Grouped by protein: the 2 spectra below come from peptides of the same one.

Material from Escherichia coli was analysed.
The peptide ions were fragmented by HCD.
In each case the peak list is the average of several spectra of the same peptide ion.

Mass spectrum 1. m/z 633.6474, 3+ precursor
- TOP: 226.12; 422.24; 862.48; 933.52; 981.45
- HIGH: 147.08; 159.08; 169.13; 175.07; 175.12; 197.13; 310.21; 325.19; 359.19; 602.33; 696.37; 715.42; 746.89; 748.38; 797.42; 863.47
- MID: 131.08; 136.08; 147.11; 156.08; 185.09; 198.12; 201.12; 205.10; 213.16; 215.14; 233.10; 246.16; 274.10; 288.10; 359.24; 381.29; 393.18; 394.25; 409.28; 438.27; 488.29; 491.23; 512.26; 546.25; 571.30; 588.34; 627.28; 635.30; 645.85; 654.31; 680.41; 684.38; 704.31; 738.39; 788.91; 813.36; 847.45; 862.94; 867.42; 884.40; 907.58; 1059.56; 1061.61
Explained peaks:
175.12 → y1 +R
246.16 → y2 +A
359.24 → y3 +L
488.29 → y4 +E
602.33 → y5 +N
715.42 → y6 +L
862.48 → y7 +F
933.52 → y8 +A
1061.61 → y9 +K
588.34 → y10^2 +N
645.85 → y11^2 +D
696.37 → y12^2 +T
746.89 → y13^2 +T
797.42 → y14^2 +T
175.07 → b2 +SS
738.39 → y13-NH3^2
788.91 → y14-NH3^2
288.10 → b3-H2O
147.08 → a2
863.47 → y7 isotope
Proposed peptide: SSMTTTDNKAFLNELAR
ID confidence: very strong
Next best: -

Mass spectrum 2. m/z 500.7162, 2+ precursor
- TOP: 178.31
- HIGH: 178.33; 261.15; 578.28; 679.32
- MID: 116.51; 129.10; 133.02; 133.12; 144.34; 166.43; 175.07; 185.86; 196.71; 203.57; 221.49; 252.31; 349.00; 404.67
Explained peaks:
261.15 → y2 +NK
578.28 → y5 +TTD
679.32 → y6 +T
175.07 → b2 +SS
129.10 → y1-H2O
404.67 → y7-H2O^2
Proposed peptide: SSM(+15.99)TTTDNK
ID confidence: very strong
Next best: -

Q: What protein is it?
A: Quinone-dependent D-lactate dehydrogenase (dld, P06149).

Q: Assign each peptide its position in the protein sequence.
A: SSMTTTDNK (2-10), SSMTTTDNKAFLNELAR (2-18).

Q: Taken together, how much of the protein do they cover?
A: covered=17; length=571 residues; coverage=3%